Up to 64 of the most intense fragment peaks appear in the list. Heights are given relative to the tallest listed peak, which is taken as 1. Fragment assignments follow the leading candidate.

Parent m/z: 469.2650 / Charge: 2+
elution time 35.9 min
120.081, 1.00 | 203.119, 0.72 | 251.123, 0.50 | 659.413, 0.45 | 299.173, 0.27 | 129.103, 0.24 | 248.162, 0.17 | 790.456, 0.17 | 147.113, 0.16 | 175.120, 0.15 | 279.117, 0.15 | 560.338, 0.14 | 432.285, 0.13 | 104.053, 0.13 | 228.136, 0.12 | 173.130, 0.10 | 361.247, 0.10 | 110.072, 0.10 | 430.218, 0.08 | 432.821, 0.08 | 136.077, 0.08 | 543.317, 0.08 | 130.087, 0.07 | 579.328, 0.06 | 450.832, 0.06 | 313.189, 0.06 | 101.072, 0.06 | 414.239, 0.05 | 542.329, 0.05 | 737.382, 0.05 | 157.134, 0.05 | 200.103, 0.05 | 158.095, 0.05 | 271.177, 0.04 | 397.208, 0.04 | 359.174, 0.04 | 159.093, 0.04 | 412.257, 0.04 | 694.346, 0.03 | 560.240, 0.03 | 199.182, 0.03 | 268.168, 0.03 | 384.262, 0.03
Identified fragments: 147.113: y(1) +K; 248.162: y(2) +T; 361.247: y(3) +I; 432.285: y(4) +A; 560.338: y(5) +Q; 659.413: y(6) +V; 790.456: y(7) +M; 279.117: b(2) +FM; 129.103: y(1)-H2O; 130.087: y(1)-NH3; 542.329: y(5)-H2O; 543.317: y(5)-NH3; 251.123: a(2); 200.103: int QA; 228.136: int VQ; 299.173: int VQA; 313.189: int QAI; 359.174: int MVQ; 412.257: int VQAI; 414.239: int QAIT; 430.218: int MVQA; 101.072: immonium Q; 104.053: immonium M; 120.081: immonium F
First choice: FMVQAITK (99%)
Mods: none | Error: +5.5 ppm | Protein: Mitochondrial inner membrane protease ATP23 (ATP23, P53722) | Protein positions: 65-72 | Neutral mass: 936.515 Da | Order not fixed by the main ion series: none

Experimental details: Biological source: Saccharomyces cerevisiae. Sample details: material: mitochondria; genotype: wild type; method: Orbitrap Exploris 480, DDA positive mode. The protein sample was treated with trypsin for digestion. The fragmentation method was HCD.